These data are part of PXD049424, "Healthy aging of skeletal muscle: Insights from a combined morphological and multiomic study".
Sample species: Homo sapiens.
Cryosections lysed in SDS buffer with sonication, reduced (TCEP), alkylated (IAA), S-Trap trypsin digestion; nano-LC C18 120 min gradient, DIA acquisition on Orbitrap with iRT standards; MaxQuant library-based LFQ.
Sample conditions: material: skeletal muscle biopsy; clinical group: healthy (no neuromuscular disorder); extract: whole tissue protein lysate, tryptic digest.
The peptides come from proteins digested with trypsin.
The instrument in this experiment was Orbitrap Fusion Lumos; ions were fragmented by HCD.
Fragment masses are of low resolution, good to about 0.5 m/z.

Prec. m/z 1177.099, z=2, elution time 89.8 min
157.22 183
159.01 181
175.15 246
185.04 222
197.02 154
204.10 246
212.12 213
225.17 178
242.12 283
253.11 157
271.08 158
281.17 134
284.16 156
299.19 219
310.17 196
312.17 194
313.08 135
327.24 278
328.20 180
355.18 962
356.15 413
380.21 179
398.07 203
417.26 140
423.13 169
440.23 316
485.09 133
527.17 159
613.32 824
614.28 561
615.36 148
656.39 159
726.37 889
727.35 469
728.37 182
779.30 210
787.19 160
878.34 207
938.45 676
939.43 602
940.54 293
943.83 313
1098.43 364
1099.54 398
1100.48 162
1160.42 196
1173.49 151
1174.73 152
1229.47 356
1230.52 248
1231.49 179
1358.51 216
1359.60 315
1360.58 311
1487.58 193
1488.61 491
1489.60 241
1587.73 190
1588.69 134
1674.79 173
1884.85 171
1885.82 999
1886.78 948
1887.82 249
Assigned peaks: none
Suggested sequence: none found
Measured neutral mass: 2352.183 Da